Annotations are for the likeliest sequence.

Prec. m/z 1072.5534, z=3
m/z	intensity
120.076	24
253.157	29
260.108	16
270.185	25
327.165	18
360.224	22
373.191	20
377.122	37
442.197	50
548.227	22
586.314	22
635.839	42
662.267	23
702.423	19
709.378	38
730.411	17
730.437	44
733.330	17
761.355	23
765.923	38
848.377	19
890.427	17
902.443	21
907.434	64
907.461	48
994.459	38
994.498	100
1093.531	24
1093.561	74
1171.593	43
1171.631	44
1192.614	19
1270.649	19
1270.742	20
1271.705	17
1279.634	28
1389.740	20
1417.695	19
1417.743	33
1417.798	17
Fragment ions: 360.22 y3+ +NVK | 907.46 y8+ | 994.50 y9+ +S | 1093.56 y10+ +V | 1192.61 y11+ +V | 1279.63 y12+ +S | 730.44 b6+ | 1171.59 b10+ | 586.31 b10++ | 635.84 b11++ +V | 1417.74 b12+ +F | 709.38 b12++ | 765.92 b13++ +L | 890.43 y8-NH3+ | 260.11 internal VC[Carbamidomethyl] | 327.17 internal PQT | 373.19 internal LVC[Carbamidomethyl] | 442.20 internal PQTD
Suggested sequence: LRPLSYPQTDVFLVC[Carbamidomethyl]FSVVSPSSFENVK
ID confidence: 0.90
PTMs: carbamidomethylation on C15
Monoisotopic mass: 3214.6373 Da
Precursor error: +0.3 ppm
Matched intensity: 55%
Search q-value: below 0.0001
Source protein: Cell division control protein 42 homolog (CDC42, P60953)
Position in protein: 67-94
Taxon: Homo sapiens
Neutral mass: 3214.638 Da

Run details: In terms of species, the sample is from Homo sapiens. Cleavage enzyme: trypsin. Recorded on TripleTOF 5600.